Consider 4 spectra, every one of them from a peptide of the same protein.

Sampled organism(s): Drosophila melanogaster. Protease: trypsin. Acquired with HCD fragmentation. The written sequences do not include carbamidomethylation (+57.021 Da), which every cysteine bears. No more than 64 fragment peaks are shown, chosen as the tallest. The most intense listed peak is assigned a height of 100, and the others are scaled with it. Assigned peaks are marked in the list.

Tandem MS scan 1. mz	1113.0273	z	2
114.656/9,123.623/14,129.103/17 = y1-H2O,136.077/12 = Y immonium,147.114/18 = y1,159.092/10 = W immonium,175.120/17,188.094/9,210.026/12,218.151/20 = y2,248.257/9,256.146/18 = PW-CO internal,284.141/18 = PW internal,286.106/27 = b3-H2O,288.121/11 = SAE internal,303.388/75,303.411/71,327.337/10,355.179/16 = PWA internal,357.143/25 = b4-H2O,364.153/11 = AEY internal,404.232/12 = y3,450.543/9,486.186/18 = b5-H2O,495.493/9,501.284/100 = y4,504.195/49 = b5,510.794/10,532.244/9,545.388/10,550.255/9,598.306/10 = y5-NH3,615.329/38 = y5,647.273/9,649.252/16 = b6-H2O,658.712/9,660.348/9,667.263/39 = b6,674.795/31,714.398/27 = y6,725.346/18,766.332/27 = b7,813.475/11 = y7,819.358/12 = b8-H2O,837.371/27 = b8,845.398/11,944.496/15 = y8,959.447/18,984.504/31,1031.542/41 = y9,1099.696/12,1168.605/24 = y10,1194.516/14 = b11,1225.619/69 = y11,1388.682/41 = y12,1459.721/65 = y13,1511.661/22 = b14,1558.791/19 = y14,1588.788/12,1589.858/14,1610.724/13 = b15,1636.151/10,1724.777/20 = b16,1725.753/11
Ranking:
1. DTSAEYVAYGHSMVVNPWAK, 99%

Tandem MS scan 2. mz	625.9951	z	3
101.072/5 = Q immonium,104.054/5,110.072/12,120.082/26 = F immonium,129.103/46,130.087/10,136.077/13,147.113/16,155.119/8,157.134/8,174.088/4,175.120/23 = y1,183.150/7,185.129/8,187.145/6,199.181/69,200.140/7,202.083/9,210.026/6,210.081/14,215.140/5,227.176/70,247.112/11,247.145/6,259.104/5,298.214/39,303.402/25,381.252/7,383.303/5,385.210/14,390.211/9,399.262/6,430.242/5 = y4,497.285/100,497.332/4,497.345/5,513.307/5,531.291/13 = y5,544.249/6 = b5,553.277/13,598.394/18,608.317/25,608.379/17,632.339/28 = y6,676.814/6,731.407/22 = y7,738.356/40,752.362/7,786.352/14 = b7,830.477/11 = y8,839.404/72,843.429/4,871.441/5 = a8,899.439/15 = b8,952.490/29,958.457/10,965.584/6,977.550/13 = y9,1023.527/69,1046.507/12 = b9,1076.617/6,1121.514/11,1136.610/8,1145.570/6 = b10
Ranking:
1. SRANDNQLFVVTTSPAR, 99%

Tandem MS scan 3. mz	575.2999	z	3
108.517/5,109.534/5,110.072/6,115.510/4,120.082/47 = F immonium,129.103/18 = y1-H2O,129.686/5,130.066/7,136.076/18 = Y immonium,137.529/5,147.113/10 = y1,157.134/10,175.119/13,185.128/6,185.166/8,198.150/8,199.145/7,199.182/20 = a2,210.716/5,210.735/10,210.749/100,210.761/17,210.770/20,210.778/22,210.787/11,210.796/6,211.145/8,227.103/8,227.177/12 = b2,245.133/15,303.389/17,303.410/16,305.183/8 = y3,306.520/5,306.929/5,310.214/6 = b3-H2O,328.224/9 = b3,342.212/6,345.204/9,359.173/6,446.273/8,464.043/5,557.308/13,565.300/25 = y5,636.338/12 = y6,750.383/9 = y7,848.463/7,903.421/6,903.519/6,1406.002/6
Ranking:
1. LITLPECFNAPYGTK, 99%

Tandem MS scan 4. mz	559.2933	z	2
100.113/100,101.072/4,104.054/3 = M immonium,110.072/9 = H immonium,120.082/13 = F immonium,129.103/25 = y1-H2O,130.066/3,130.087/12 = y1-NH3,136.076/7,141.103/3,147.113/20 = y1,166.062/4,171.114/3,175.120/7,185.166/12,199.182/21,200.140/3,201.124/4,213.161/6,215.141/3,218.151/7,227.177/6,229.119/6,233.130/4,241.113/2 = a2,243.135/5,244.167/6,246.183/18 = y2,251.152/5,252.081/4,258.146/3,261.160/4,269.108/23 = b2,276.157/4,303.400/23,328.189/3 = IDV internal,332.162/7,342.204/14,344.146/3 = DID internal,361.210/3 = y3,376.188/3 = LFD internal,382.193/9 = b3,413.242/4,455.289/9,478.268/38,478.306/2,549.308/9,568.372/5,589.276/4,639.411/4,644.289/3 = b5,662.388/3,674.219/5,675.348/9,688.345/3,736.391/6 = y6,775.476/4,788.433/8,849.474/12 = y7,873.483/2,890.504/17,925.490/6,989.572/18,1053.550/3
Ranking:
1. MHLFDIDVK, 99%

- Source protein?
  omega-amidase (Dmel\CG8132, Q9VHE4).

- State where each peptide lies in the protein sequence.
  LITLPECFNAPYGTK (43-57), MHLFDIDVK (120-128), SRANDNQLFVVTTSPAR (201-217), DTSAEYVAYGHSMVVNPWAK (218-237).

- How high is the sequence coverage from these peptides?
  61 of the 283 residues, or 22%.